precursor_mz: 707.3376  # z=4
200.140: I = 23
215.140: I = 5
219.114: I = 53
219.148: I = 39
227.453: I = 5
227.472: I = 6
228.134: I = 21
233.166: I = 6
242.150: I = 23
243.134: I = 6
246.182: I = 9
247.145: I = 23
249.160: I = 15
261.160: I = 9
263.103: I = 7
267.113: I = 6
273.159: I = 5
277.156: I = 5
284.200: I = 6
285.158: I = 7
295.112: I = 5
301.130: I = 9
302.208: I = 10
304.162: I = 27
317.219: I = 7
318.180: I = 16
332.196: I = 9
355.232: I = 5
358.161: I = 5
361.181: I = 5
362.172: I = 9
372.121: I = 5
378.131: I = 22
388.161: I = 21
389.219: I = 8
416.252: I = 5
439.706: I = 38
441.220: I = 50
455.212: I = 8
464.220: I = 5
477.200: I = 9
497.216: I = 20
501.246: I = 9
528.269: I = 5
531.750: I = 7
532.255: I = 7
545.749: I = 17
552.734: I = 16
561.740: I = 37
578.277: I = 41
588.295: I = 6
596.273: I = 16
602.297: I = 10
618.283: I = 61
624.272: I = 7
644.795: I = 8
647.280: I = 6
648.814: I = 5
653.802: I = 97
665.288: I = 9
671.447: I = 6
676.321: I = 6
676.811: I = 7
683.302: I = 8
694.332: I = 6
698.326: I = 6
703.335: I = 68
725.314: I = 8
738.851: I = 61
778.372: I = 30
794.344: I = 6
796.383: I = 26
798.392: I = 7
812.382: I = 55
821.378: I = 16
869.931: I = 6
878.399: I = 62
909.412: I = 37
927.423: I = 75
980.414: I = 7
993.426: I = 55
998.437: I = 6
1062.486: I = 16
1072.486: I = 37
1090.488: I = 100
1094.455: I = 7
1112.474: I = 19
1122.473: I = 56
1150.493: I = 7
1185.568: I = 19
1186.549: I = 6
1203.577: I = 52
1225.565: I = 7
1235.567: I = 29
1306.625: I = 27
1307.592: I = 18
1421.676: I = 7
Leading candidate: ETLDHSIMYIFAVALEDGGWHHER
Probability: 0.99
Runners-up: none in contention
Mods: none | Elemental formula: C127H184N34O38S | Monoisotopic mass: 2825.3231 Da | Cleavages seen: 17 of 23 | Order taken from the database: E1-H5, G19-W20, E23-R24
Marked peaks: 1090.488 b(9); 653.802 y(11)++; 927.423 b(8); 703.335 y(12)++; 878.399 y(7); 738.851 y(13)++; 618.283 y(10)++; 1122.473 y(9); 993.426 y(8); 812.382 y(14)++; 219.114 FA internal; 1203.577 b(10); 441.220 y(3); 578.277 y(4); 439.706 y(7)++; 561.740 y(9)++; 1072.486 b(9)-H2O; 909.412 b(8)-H2O; 778.372 b(7)-H2O; 1235.567 y(10); 304.162 y(2); 796.383 b(7); 242.150 AVA internal; 497.216 y(8)++; 1185.568 b(10)-H2O; 545.749 b(9)++; 596.273 b(5); 318.180 FAV internal; 821.378 y(6); 552.734 y(9)-H2O++; 249.160 YI-CO internal; 602.297 b(10)++; 332.196 IFA internal; 301.130 GGW internal; 665.288 b(6)-H2O; 261.160 IF internal; 683.302 b(6); 455.212 b(8)-H2O++; 644.795 y(11)-H2O++; 389.219 FAVA internal; 1421.676 b(12); 694.332 y(12)-H2O++; 243.134 LE internal; 233.166 IF-CO internal; 295.112 MY internal; 355.232 AVAL internal; 215.140 TL internal; 464.220 b(8)++; 277.156 YI internal; 358.161 LED internal

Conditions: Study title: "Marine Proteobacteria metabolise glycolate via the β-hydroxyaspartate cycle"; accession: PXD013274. This one is from Paracoccus denitrificans PD1222. Experimental condition: strain: PD1222; material: cells; time: mid-exponential phase; extract: SDS lysate, tryptic peptides (SP3). The peptides result from digestion with trypsin. For these measurements the instrument was Q Exactive.